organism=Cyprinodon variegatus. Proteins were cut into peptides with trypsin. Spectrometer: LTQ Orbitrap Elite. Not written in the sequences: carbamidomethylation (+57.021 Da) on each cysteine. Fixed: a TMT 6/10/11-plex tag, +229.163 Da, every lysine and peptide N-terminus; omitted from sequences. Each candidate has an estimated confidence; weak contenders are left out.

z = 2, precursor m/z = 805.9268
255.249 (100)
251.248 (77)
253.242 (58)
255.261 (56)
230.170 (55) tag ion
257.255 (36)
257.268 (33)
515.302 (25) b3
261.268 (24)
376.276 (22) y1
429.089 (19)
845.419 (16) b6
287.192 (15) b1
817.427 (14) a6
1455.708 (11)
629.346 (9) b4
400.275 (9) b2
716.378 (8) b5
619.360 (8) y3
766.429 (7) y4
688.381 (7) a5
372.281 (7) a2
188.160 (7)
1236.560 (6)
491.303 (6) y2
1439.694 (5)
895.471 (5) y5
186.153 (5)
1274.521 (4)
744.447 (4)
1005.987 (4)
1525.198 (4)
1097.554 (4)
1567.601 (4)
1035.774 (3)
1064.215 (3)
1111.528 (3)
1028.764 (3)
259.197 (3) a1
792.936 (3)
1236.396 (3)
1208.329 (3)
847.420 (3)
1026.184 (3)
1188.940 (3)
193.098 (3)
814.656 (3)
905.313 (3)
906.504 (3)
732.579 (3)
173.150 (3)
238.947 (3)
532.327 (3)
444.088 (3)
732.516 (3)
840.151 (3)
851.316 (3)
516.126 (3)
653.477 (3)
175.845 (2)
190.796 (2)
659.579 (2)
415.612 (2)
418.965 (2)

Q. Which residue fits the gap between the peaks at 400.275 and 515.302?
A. The step is 115.027; aspartate (D) has residue mass 115.027 and matches it.

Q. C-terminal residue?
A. Residue: lysine (K).

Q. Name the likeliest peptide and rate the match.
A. GLDNSEFQDK
Probability: 0.99

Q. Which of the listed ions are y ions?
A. y1, y2, y3, y4 and y5.

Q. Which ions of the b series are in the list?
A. b1, b2, b3, b4, b5 and b6.

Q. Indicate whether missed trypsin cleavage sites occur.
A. Missed sites: 0.

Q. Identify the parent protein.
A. RNA binding motif protein 4.3 (A0A3Q2GF27), residues 129 to 138.